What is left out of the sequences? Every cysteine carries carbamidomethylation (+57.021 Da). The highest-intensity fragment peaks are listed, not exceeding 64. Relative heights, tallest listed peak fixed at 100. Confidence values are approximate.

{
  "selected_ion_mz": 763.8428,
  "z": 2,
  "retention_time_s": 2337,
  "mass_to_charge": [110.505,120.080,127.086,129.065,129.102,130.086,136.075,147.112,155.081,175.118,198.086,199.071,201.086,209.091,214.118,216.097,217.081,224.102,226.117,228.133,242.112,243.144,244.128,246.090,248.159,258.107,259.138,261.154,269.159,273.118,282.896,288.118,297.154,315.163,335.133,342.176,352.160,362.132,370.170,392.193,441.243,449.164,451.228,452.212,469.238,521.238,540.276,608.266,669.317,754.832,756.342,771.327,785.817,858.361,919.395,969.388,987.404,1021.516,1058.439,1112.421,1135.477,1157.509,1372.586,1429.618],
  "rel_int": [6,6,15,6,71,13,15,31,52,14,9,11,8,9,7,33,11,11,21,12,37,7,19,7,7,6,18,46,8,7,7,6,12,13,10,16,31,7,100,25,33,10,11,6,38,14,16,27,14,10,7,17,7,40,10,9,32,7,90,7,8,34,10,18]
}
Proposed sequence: PGSQVAESYSEMNK - confident
Modifications: none
Theoretical neutral mass: 1525.6719 Da
Precursor mass error: -0.5 ppm
Intensity explained: 86%
Bond coverage: 13 of 13
Protein: Coronin (CORO2A, A0A671WN44)
Species: Sparus aurata
Observed mass: 1525.671 Da
Peak labels:
a(2)+: 127.086
y(1)-H2O+: 129.102
y(1)-NH3+: 130.086
Imm-Y: 136.075
y(1)+: 147.112
b(2)+: 155.081
internal SQ-H2O: 198.086
internal ES-H2O: 199.071
internal AE: 201.086
a(3)+: 214.118
internal SQ: 216.097
internal ES: 217.081
b(3)-H2O+: 224.102
internal QV: 228.133
b(3)+: 242.112
y(2)-H2O+: 243.144
y(2)-NH3+: 244.128
internal MN: 246.090
y(2)+: 261.154
internal GSQ: 273.118
internal AES: 288.118
internal SQV-H2O: 297.154
internal SQV: 315.163
a(4)+: 342.176
b(4)-H2O+: 352.160
b(4)+: 370.170
y(3)+: 392.193
a(5)+: 441.243
b(5)-H2O+: 451.228
b(5)-NH3+: 452.212
b(5)+: 469.238
y(4)+: 521.238
b(6)+: 540.276
y(5)+: 608.266
b(7)+: 669.317
p-H2O++: 754.832
b(8)+: 756.342
y(6)+: 771.327
y(7)+: 858.361
y(8)-H2O+: 969.388
y(8)+: 987.404
y(9)+: 1058.439
b(11)+: 1135.477
y(10)+: 1157.509
y(12)+: 1372.586
y(13)+: 1429.618

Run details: Derived from Sparus aurata. Conditions of this sample: material: skin mucus; treatment: hypoxia. The digest was prepared with trypsin. Data acquired on Q Exactive.